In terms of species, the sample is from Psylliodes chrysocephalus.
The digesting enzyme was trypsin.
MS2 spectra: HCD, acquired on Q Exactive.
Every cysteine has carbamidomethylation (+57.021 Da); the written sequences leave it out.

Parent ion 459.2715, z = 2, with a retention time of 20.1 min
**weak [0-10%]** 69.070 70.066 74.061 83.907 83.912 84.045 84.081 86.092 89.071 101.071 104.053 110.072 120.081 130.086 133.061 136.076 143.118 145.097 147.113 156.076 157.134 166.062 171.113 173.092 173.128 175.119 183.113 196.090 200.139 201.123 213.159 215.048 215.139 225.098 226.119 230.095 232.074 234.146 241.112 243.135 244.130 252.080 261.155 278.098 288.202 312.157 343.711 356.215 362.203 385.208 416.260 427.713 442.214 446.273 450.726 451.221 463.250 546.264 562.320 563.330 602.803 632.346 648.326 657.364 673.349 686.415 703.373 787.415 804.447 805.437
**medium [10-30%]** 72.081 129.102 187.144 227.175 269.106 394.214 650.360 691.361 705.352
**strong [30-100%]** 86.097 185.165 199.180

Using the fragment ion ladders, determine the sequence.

The uncharged mass of the precursor at m/z 459.2715 (2+) is 916.528 Da.

y-ion series, C-terminus onward, starting at 19.018 (water plus a proton):
y1 147.113: +128.095 = K
y2 261.155: +114.042 = N
y3 362.203: +101.048 = T
y4 463.250: +101.047 = T
y5 562.320: +99.070 = V
y6 691.361: +129.041 = E
y7 804.447: +113.086 = L/I
From the final y ion to the whole peptide (MH+): 113.09 = L/I

b series | from N-terminus | start H+ (1.007):
b2 227.175: +226.168 = a gap consistent with L/I + L/I
b3 356.215: +129.040 = E

Spectrum assigned to ILEVTTNK (calc. 916.523 Da). The mass differences alone cannot distinguish L from I.

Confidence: high, 90%
Peak identities: 147.113 y1, 261.155 y2, 362.203 y3, 463.250 y4, 562.320 y5, 691.361 y6, 804.447 y7, 227.175 b2, 356.215 b3, 129.102 y1-H2O, 130.086 y1-NH3, 244.130 y2-NH3, 673.349 y6-H2O, 787.415 y7-NH3, 394.214 y7-NH3++, 199.180 a2, 173.128 int VT-CO, 183.113 int VT-H2O, 201.123 int VT, 215.139 int LE-CO, 243.135 int LE, 72.081 V immonium, 74.061 T immonium, 84.045 E-H2O immonium, 84.081 K-NH3 immonium, 86.097 L/I immonium